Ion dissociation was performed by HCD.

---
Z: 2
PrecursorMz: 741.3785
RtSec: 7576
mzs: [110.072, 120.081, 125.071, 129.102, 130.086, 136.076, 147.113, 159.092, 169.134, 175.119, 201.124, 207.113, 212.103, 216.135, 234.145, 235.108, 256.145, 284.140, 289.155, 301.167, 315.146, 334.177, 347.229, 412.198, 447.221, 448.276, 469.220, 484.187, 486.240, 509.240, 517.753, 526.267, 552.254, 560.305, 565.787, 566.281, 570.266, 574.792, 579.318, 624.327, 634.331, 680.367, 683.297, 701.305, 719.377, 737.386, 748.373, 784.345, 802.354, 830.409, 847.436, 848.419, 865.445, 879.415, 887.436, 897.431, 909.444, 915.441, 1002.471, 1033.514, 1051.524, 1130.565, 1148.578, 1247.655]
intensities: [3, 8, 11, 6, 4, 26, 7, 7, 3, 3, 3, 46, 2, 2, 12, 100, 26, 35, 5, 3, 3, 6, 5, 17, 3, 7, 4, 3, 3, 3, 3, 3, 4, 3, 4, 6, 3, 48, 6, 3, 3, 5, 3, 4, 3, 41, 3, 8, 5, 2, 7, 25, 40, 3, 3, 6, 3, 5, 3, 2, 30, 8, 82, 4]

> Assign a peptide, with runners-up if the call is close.
YAVPWQGTMTLSK
Match probability: 99%
Next best: none

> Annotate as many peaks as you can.
147.11 y1, 234.15 y2, 347.23 y3, 448.28 y4, 579.32 y5, 680.37 y6, 737.39 y7, 865.45 y8, 1051.52 y9, 526.27 y9^2+, 1148.58 y10, 574.79 y10^2+, 1247.66 y11, 624.33 y11^2+, 235.11 b2, 334.18 b3, 129.10 y1-H2O, 130.09 y1-NH3, 216.14 y2-H2O, 719.38 y7-H2O, 847.44 y8-H2O, 848.42 y8-NH3, 1033.51 y9-H2O, 517.75 y9-NH3^2+, 1130.57 y10-H2O, 565.79 y10-H2O^2+, 566.28 y10-NH3^2+, 207.11 a2, 201.12 int(LS), 256.15 int(PW-CO), 284.14 int(PW), 315.15 int(WQ), 412.20 int(PWQ), 469.22 int(PWQG), 570.27 int(PWQGT), 701.31 int(PWQGTM), 136.08 imm. Y, 159.09 imm. W

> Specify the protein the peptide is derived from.
Cystatin-C (CST3, P01034), residues 128 to 140.

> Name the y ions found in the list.
y1, y2, y3, y4, y5, y6, y7, y8, y9, y10 and y11.

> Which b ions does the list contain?
b2 and b3.

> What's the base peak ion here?
You are looking at b2 at m/z 235.108, which corresponds to the first 2 residues (YA), charge 1+.